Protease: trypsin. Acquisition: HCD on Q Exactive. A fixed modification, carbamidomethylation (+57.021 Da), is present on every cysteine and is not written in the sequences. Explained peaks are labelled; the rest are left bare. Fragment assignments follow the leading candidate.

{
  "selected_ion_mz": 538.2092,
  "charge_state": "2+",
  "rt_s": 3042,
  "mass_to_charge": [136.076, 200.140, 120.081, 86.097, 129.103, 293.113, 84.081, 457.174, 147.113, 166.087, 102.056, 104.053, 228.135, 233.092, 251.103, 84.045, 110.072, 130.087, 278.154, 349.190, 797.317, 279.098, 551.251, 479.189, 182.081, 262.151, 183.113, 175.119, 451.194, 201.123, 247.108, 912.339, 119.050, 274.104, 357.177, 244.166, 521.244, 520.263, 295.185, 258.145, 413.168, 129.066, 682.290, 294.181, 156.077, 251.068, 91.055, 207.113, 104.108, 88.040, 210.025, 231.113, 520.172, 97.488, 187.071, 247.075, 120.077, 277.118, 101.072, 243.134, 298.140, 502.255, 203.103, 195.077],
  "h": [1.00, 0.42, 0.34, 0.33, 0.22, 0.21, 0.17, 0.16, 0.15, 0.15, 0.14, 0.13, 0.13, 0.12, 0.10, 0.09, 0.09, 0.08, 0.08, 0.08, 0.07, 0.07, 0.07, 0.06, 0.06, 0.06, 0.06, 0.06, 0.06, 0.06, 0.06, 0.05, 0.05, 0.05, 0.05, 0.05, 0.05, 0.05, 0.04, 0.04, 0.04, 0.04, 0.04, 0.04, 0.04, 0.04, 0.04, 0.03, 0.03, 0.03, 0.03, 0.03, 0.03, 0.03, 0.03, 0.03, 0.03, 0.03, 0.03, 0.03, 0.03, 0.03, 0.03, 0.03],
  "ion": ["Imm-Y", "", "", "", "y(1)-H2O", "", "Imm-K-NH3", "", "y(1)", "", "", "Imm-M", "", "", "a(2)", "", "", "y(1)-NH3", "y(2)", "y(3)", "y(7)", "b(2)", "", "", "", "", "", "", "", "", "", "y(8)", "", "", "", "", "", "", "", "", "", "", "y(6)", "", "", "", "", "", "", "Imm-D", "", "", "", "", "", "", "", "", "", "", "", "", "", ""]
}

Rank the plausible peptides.
YDDM(+15.99)ADAMK
Estimated confidence: 98%

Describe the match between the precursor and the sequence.
The theoretical m/z is 538.2072, which gives an error of +3.8 ppm.

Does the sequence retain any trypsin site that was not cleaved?
The peptide contains none.